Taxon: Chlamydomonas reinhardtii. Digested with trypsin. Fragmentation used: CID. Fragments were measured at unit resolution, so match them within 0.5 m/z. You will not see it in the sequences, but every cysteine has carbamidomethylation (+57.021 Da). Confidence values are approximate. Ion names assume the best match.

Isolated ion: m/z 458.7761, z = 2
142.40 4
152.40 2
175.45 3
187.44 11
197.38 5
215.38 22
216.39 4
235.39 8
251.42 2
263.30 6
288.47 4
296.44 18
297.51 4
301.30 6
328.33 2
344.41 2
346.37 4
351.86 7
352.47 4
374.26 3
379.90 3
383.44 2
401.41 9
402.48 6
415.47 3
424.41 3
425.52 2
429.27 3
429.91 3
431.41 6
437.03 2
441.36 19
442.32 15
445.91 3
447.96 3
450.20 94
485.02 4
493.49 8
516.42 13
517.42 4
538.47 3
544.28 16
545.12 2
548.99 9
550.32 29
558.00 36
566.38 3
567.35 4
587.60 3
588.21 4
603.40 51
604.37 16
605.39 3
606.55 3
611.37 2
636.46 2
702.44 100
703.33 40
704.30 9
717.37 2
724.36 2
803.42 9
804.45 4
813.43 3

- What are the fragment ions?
  a2 187.44
b2 215.38
y2 288.47
b3-18 296.44
y3 or b4 401.41
prec-18^2+ 450.20
y4 or b5 516.42
y5 603.40
y5 isotope 604.37
b6-18 611.37
y6 702.44
y6 isotope 703.33
y7 803.42
y7 isotope 804.45

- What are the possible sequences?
  LTVSDLLR
Probability correct: 99%
Not ruled out: -

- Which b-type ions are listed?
  b2.